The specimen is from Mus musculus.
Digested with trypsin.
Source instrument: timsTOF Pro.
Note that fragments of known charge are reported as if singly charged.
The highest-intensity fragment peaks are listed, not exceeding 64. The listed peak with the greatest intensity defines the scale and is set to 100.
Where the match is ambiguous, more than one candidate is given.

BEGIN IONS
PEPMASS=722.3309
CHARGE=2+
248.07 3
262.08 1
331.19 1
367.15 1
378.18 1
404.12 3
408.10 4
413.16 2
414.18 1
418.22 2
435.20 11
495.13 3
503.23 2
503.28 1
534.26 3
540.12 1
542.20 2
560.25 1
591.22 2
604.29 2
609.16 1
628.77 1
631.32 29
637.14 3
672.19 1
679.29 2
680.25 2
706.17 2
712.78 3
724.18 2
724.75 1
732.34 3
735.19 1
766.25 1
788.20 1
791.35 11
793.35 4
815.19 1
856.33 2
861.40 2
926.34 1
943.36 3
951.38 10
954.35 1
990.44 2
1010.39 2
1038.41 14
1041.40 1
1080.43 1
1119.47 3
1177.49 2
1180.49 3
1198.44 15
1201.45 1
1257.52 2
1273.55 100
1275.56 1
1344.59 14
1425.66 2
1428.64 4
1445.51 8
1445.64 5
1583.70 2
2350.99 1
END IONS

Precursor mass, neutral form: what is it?
First m/z − 1.00728, then × 2: 1442.647 Da.

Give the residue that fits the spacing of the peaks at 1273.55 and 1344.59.
Difference 71.04, in line with alanine (A) (residue mass 71.04).

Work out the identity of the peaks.
  331.19 y3 +PSK
  418.22 y4 +S
  604.29 y6 +GE
  732.34 y7 +Q
  861.40 y8 +E
  990.44 y9 +E
  1119.47 y10 +E
  560.25 y10++
  1273.55 y12 +PG
  1344.59 y13 +A
  628.77 y12-NH3++
  542.20 internal PGEEE

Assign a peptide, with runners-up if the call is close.
#1 VAPGEEEQGESPSK, 99%

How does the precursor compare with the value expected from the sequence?
Using the theoretical m/z of 722.3335, one obtains an error of -3.6 ppm.

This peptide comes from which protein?
Patched domain-containing protein 3 (Ptchd3, Q0EEE2), residues 6 to 19.